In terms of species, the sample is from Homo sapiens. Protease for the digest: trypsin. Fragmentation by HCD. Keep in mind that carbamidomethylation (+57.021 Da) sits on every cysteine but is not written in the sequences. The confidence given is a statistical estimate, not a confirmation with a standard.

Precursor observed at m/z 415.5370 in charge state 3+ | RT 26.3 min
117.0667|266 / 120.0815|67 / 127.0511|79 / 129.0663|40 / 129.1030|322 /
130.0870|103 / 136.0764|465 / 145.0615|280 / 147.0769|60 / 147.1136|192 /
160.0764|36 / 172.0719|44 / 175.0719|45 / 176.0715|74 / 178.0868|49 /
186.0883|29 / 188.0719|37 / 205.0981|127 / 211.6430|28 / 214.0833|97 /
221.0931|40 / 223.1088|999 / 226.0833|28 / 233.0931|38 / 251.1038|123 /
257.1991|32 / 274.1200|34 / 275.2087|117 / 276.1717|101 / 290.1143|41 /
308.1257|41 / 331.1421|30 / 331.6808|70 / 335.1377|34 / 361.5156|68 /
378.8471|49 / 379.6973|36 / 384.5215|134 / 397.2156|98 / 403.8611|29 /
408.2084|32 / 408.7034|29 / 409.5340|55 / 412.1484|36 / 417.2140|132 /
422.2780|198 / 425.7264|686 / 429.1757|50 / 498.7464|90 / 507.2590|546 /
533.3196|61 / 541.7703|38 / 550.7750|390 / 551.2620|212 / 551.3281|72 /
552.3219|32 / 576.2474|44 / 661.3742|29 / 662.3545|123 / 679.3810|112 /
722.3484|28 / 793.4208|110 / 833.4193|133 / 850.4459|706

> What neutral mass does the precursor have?
1243.589 Da, obtained as 3 × (m/z − 1.00728).

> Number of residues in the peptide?
Number of residues: 11.

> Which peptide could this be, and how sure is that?
GSSYGNQEFKK
Chance of being right: 0.99

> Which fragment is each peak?
223.1088 SY-CO internal, 850.4459 y7, 425.7264 y7^2+, 507.2590 y8^2+, 136.0764 imm. Y, 550.7750 y9^2+, 129.1030 y1-H2O, 145.0615 b2, 117.0667 a2, 422.2780 y3, 147.1136 y1, 833.4193 y7-NH3, 417.2140 y7-NH3^2+, 662.3545 y5-NH3, 251.1038 SY internal, 275.2087 y2, 679.3810 y5, 793.4208 y6, 130.0870 y1-NH3, 276.1717 FK internal, 397.2156 y6^2+, 214.0833 b3-H2O, 498.7464 y8-NH3^2+, 127.0511 b2-H2O, 331.6808 y5-NH3^2+, 120.0815 imm. F, 147.0769 SS-CO internal, 409.5340 precursor-H2O^3+, 429.1757 GNQE internal, 175.0719 SS internal, 172.0719 GN internal, 290.1143 SYG-H2O internal, 308.1257 SYG internal, 221.0931 YG internal, 541.7703 y9-H2O^2+, 233.0931 SY-H2O internal, 335.1377 YGN internal, 257.1991 y2-H2O, 661.3742 y5-H2O, 211.6430 y3^2+

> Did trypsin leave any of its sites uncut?
1: after K10.

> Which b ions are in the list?
b2.

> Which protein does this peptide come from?
1-acyl-sn-glycerol-3-phosphate acyltransferase gamma (AGPAT3, Q9NRZ7), residues 364 to 374.

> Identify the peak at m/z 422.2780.
The m/z 422.2780 peak is y3, meaning the last 3 residues (FKK), charge 1+.